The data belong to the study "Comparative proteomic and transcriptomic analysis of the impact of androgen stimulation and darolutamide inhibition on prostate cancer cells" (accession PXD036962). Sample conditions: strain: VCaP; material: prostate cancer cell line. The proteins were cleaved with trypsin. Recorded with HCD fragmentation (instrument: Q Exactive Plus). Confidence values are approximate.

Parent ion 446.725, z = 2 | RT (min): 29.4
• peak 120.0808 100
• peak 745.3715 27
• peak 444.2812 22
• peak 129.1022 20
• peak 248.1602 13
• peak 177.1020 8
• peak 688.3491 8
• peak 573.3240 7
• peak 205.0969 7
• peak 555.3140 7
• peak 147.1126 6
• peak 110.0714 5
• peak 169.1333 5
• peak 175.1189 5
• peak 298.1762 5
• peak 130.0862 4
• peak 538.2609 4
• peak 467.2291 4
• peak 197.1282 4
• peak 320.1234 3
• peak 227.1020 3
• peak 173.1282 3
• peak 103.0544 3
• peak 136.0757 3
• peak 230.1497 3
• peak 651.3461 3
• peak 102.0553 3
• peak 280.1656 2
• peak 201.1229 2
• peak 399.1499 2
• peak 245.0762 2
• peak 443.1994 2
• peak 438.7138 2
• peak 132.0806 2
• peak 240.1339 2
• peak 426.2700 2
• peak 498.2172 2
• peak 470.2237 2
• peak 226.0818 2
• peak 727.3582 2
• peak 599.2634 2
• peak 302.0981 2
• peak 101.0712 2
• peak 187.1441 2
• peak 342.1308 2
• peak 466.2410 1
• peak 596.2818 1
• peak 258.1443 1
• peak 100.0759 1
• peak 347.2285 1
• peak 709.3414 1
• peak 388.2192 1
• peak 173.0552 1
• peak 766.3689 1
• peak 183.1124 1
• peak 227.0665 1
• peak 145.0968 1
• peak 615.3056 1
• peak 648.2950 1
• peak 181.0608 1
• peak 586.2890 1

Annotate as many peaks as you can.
{"147.1126": "y(1)+ +K", "248.1602": "y(2)+ +T", "347.2285": "y(3)+ +V", "444.2812": "y(4)+ +P", "573.3240": "y(5)+ +E", "688.3491": "y(6)+ +D", "745.3715": "y(7)+ +G", "205.0969": "b(2)+ +FG", "320.1234": "b(3)+ +D", "129.1022": "y(1)-H2O+", "130.0862": "y(1)-NH3+", "230.1497": "y(2)-H2O+", "426.2700": "y(4)-H2O+", "555.3140": "y(5)-H2O+", "727.3582": "y(7)-H2O+", "177.1020": "a(2)+", "169.1333": "internal-PV-CO", "173.0552": "internal-GD", "173.1282": "internal-VT-CO", "183.1124": "internal-VT-H2O", "197.1282": "internal-PV", "201.1229": "internal-VT", "227.0665": "internal-DE-H2O", "227.1020": "internal-EP", "245.0762": "internal-DE", "280.1656": "internal-PVT-H2O", "298.1762": "internal-PVT", "302.0981": "internal-GDE", "342.1308": "internal-DEP", "399.1499": "internal-GDEP", "102.0553": "imm E", "120.0808": "imm F"}

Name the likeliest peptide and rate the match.
FGDEPVTK
Certainty: very high

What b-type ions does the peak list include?
b2 and b3.